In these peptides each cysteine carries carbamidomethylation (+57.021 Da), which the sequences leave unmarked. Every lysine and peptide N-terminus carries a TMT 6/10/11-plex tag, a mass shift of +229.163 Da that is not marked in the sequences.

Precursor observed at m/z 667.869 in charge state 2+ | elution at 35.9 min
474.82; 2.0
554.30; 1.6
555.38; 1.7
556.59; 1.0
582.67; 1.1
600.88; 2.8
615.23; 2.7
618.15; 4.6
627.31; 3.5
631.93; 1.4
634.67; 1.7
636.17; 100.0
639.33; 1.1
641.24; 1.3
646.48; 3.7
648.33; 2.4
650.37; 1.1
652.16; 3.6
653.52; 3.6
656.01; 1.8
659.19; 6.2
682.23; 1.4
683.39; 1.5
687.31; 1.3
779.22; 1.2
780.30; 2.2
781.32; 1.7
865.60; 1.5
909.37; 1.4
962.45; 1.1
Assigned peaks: y5 = 648.33
Peptide call: NTLENM(+15.99)LVR, 0.60
Observed mass: 1333.723 Da

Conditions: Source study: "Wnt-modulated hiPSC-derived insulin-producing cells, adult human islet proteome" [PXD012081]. This sample is of Homo sapiens origin. Recorded for this sample: run type: fraction series; material: hiPSC-derived pancreatic endocrine cells and adult pancreatic islets (mixed in TMT pool); extract: basic pH reversed-phase peptide fraction. The digesting enzyme was trypsin. Acquired on Orbitrap Fusion with CID. Expect fragment mass errors of up to 0.5 m/z.